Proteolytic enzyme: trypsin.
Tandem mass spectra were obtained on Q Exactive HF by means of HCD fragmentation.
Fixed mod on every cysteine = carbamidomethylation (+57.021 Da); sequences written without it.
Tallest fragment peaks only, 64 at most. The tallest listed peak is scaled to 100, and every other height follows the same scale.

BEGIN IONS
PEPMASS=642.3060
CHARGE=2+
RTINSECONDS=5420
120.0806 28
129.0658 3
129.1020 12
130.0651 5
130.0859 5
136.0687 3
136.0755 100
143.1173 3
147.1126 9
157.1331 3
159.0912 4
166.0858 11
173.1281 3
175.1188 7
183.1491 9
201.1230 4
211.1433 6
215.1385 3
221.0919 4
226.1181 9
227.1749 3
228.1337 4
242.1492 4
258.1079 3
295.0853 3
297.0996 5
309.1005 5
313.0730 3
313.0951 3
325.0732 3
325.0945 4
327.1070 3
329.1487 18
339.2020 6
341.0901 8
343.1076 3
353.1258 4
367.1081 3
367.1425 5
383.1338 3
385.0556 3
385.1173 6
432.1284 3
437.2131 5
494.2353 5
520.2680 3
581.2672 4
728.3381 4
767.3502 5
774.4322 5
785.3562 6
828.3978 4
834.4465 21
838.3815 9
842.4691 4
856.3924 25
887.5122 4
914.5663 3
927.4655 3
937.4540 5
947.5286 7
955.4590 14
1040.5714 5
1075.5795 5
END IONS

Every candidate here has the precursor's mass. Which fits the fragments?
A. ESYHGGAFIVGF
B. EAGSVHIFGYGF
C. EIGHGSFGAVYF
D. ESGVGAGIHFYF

EIGHGSFGAVYF, choice C. Per candidate, the matched b and y ions number 1 for A, 3 for B, 9 for C and 3 for D.

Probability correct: 0.99
Peak annotations: {"F immonium": 120.0806, "internal GA": 129.0658, "Y immonium": 136.0755, "y1": 166.0858, "a2": 215.1385, "internal GAV": 228.1337, "y2": 329.1487, "b4": 437.2131, "b5": 494.2353, "b6": 581.2672, "b7": 728.3381, "b8-H2O": 767.3502, "b8": 785.3562, "a9": 828.3978, "b9-H2O": 838.3815, "b9": 856.3924, "a10": 927.4655, "b10-H2O": 937.4540, "b10": 955.4590}